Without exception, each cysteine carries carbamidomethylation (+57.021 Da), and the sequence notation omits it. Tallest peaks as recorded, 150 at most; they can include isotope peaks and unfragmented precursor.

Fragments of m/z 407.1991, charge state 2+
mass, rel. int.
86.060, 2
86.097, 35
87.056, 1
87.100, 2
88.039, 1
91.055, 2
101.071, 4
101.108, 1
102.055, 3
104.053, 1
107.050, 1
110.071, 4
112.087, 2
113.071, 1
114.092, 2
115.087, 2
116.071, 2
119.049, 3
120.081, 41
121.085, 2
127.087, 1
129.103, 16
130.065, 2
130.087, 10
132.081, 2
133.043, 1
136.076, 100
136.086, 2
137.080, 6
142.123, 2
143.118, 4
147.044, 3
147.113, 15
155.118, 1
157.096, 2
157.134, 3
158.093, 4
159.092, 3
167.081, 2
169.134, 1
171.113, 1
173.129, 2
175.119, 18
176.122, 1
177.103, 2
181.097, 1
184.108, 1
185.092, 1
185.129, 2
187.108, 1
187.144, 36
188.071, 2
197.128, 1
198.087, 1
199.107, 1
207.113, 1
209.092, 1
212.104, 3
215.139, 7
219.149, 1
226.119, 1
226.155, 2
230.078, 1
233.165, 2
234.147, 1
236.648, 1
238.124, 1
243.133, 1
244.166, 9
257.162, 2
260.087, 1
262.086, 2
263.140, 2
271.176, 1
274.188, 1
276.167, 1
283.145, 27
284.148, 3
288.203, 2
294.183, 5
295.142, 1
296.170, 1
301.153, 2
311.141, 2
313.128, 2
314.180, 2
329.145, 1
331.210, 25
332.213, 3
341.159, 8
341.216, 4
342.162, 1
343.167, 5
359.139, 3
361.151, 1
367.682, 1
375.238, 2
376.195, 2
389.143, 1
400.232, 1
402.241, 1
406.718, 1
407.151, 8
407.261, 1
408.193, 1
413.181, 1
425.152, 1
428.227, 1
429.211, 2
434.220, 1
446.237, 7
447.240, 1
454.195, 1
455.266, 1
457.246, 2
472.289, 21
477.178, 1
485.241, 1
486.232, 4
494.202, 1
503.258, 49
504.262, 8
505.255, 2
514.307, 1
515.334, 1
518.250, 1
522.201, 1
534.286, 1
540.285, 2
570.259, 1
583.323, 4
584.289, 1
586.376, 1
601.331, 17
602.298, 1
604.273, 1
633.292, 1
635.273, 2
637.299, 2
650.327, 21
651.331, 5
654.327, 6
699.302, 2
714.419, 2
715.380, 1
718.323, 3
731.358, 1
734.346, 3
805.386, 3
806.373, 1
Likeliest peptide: YFGDGVR - firm, 99%
Formula: C37H52N10O11 | Error: +2.4 ppm | Cleavages seen: 6 of 6 | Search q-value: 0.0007 | Taxon: Bombyx mori | Precursor neutral mass: 812.384 Da | Residues the ladder does not order: none
What each peak is: y1 175.119 | y2 274.188 | y3 331.210 | y4 446.237 | y5 503.258 | y6 650.327 | b2 311.141 | y1-NH3 158.093 | y2-NH3 257.162 | y3-NH3 314.180 | y4-H2O 428.227 | y4-NH3 429.211 | y5-NH3 486.232 | b5-H2O 522.201 | a2 283.145 | int GV-CO 129.103 | int GV 157.096 | int GDG 230.078 | int GDGV 329.145 | immonium D 88.039 | immonium R-NH3 112.087 | immonium F 120.081 | immonium Y 136.076 | immonium F isotope 121.085 | immonium Y isotope 137.080 | y1 isotope 176.122 | a2 isotope 284.148 | y3 isotope 332.213 | y4 isotope 447.240 | y5 isotope 504.262 | y6 isotope 651.331

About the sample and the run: This one is from Bombyx mori. Enzyme used for proteolysis: trypsin. Recorded with HCD fragmentation (instrument: Orbitrap Exploris 480).